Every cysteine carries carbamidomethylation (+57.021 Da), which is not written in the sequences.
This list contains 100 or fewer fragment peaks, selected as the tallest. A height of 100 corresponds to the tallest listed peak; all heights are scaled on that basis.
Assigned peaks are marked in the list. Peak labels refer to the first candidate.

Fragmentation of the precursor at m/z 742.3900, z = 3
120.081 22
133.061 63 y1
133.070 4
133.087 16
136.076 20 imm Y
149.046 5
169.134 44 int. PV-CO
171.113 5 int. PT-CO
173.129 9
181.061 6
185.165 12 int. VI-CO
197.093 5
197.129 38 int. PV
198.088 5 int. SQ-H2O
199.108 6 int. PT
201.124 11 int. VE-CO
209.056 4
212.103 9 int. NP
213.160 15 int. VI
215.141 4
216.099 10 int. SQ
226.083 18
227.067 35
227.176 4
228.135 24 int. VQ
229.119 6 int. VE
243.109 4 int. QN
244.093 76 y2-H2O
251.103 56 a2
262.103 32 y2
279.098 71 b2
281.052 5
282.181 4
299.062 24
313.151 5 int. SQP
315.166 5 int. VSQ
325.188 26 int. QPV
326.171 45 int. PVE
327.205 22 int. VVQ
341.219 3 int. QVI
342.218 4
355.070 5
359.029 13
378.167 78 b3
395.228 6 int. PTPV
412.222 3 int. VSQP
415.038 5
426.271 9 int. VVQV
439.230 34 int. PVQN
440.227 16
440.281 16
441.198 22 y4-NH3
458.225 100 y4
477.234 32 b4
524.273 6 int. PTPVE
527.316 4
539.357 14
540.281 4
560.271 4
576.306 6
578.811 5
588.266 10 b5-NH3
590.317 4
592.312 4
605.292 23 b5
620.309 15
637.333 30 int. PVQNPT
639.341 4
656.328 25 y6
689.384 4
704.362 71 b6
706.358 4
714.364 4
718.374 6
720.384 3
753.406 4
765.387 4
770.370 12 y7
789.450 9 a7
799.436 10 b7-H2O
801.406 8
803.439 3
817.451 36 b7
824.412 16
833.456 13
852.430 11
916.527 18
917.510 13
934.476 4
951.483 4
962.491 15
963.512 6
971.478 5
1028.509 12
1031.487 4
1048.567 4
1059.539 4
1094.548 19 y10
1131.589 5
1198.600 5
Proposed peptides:
1) DYVVQVIVSQPVQNPTPVEN, probability 0.99
Share of listed intensity explained: 71% | Backbone bonds with an ion: 12 of 19 | Source protein: Ubiquitin domain-containing protein 2 (UBTD2, Q8WUN7) | Protein positions: 215-234 | Organism: Homo sapiens | Measured neutral mass: 2224.148 Da | Order not shown by the fragments: D1-Y2, V8-Q10, P11-Q13, P15-T16, P17-V18

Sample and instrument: Sample species: Homo sapiens. The study links exome mutations to quantitative phosphoproteomes to find mutations that attack kinase and SH2 signaling networks. Ovarian cancer cell lines were profiled by spike-in SILAC proteomics and TiO2 phosphoproteomics in three biological replicates each. The data support genome-specific searches for phosphorylation sites created or destroyed by mutations. Experimental condition: material: cultured cells; health: ovarian cancer; strain: OVAS; method: spike-in SILAC, Q Exactive. Fragmentation | HCD.